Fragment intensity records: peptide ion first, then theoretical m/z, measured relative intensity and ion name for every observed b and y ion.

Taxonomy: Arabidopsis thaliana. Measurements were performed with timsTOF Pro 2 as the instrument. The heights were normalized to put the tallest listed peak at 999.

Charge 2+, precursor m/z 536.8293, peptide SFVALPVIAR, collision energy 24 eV
	(235.108,198) b2
	(334.176,422) b3
	(405.213,296) b4
	(458.309,194) y4
	(518.297,292) b5
	(555.361,380) y5
	(668.445,365) y6
	(739.482,543) y7
	(838.551,999) y8

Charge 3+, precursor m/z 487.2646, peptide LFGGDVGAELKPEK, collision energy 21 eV
	(261.160,145) b2
	(373.208,189) y3
	(600.317,259) y12²⁺
	(614.387,221) y5
	(673.851,999) y13²⁺
	(814.467,110) y7
	(871.488,116) y8
	(970.557,32) y9
	(1087.578,17) b11

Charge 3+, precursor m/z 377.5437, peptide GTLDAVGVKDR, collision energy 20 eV
	(337.203,948) y6²⁺
	(372.722,690) y7²⁺
	(418.241,797) y3
	(421.243,746) b9²⁺
	(430.235,977) y8²⁺
	(486.777,999) y9²⁺
	(517.309,769) y4
	(574.331,623) y5
	(673.399,819) y6
	(744.436,387) y7
	(859.463,449) y8

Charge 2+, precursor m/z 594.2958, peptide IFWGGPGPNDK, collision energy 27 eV
	(261.160,906) b2
	(473.235,668) y4
	(504.261,767) b4
	(530.257,655) y5
	(627.310,708) y6
	(684.331,251) y7
	(741.353,847) y8
	(927.432,999) y9
	(1074.500,410) y10

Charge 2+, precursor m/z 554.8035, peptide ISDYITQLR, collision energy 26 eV
	(288.203,261) y2
	(316.150,226) b3
	(416.262,580) y3
	(517.309,404) y4
	(630.393,999) y5
	(693.345,443) b6
	(793.457,482) y6
	(908.484,241) y7
	(995.516,261) y8

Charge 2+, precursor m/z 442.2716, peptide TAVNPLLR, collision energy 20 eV
	(272.160,808) b3
	(288.203,560) y2
	(386.203,999) b4
	(498.340,878) y4
	(612.383,700) y5
	(711.451,573) y6
	(782.488,318) y7

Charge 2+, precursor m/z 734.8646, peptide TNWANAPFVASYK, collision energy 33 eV
	(216.098,691) b2
	(310.176,842) y2
	(402.177,647) b3
	(468.245,478) y4
	(567.314,685) y5
	(587.257,276) b5
	(714.382,408) y6
	(811.435,999) y7
	(882.472,572) y8
	(902.416,710) b8
	(996.515,892) y9
	(1067.552,528) y10
	(1253.631,346) y11

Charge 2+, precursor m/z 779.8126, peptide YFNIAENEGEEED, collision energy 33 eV
	(425.182,821) b3
	(538.266,669) b4
	(578.194,999) y5
	(707.237,203) y6
	(821.280,356) y7
	(852.389,279) b7
	(981.431,440) b8
	(1021.359,737) y9
	(1167.495,364) b10
	(1296.538,830) b11